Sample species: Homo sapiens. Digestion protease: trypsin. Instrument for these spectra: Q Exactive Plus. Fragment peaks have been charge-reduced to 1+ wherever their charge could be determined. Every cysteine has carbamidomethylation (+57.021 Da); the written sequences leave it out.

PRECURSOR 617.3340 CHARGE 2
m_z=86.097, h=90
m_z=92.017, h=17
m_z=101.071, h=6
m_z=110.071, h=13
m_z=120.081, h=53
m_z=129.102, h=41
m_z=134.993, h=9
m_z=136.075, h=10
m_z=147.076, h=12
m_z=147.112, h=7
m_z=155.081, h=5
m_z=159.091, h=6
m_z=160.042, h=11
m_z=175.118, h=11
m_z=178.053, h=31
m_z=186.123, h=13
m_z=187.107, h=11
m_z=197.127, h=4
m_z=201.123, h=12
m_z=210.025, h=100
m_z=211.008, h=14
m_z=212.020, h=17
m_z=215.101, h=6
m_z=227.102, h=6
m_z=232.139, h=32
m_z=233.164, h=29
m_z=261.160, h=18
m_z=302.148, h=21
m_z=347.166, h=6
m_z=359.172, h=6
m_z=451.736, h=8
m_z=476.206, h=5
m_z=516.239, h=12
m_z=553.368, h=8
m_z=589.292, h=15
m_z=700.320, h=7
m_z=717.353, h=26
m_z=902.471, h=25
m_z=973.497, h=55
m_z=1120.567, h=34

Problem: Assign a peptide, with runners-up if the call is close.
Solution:
#1 IFAGKQLEDGR (prob. 99%)

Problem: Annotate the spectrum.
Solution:
86.097 → L/I immonium
973.497 → y9
120.081 → F immonium
1120.567 → y10
232.139 → y2
233.164 → a2
717.353 → y6
902.471 → y8
261.160 → b2
589.292 → y5
186.123 → GK internal
175.118 → y1
451.736 → y8++
700.320 → y6-NH3
347.166 → y3
101.071 → Q immonium
476.206 → y4